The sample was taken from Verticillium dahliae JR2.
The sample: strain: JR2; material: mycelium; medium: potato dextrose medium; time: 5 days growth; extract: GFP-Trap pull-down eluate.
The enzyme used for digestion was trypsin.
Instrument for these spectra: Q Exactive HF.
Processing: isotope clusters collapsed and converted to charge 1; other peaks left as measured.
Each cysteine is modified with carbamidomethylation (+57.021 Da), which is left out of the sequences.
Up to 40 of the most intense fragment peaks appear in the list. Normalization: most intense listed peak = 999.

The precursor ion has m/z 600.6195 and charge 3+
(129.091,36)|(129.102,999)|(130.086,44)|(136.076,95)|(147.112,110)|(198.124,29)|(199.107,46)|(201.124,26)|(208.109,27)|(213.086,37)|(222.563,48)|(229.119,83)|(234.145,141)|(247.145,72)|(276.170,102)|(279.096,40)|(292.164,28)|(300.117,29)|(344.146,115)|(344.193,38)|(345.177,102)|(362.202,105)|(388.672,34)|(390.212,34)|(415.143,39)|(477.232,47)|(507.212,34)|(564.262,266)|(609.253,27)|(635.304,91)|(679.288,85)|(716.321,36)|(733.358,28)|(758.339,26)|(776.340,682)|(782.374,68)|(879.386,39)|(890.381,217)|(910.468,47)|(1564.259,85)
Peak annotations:
y1 +K: 147.11
y2 +S: 234.15
y3 +Q: 362.20
y4 +D: 477.23
y5 +S: 564.26
y6 +D: 679.29
y7 +P: 776.34
y7²⁺: 388.67
y8 +N: 890.38
b2 +KY: 292.16
b5 +DLD: 635.30
b6 +F: 782.37
b7 +K: 910.47
y1-H2O: 129.10
y1-NH3: 130.09
y3-H2O: 344.19
y3-NH3: 345.18
y7-H2O: 758.34
internal DL-CO: 201.12
internal PD: 213.09
internal DL: 229.12
internal FK: 276.17
internal YD: 279.10
internal PDS: 300.12
internal DLD: 344.15
internal FKN: 390.21
internal PDSD: 415.14
Imm-Y: 136.08
Candidates: {"KYDLDFKNPDSDQSK": "99%"}
PTMs: none; Molecular formula: C78H118N20O29; Monoisotopic mass: 1798.8374 Da; Precursor mass error: -0.4 ppm; Bond coverage: 11 of 14; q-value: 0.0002; Protein's organism: Verticillium dahliae; Precursor neutral mass: 1798.837 Da